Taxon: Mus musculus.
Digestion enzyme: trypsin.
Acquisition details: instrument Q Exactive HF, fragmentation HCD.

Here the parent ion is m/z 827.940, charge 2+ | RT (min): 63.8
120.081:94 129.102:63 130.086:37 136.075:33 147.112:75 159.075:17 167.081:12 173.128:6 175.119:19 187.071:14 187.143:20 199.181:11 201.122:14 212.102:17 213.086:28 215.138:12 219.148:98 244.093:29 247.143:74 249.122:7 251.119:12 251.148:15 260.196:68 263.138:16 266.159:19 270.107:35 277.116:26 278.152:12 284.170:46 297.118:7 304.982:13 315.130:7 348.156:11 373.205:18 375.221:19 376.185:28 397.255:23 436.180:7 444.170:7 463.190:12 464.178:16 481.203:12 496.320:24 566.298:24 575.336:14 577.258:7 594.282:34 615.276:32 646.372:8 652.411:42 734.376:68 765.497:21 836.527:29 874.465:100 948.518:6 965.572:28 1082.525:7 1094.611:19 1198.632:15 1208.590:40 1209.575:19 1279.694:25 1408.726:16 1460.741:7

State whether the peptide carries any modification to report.
No, there is none to report.

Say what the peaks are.
y1 147.112 | y2 284.170 | y3 397.255 | y4 496.320 | y6 652.411 | y7 765.497 | y8 836.527 | y9 965.572 | y10 1094.611 | y12 1279.694 | y13 1408.726 | b2 247.143 | b3 376.185 | y1-H2O 129.102 | y1-NH3 130.086 | y2-H2O 266.159 | a2 219.148 | internal-NE 244.093 | internal-FE-CO 249.122 | internal-LH 251.148 | internal-FE 277.116 | internal-EAN-H2O 297.118 | internal-EAN 315.130 | internal-FEA 348.156 | internal-EANE 444.170 | Imm-F 120.081

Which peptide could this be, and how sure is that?
VFEANEEALGVVLHK
Conf.: high

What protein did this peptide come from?
Mitochondrial import inner membrane translocase subunit TIM44 (Timm44, O35857), residues 223 to 237.

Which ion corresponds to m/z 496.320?
Assignment for m/z 496.320: y4, i.e. the last 4 residues (VLHK), charge 1+.

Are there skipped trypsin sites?
Zero.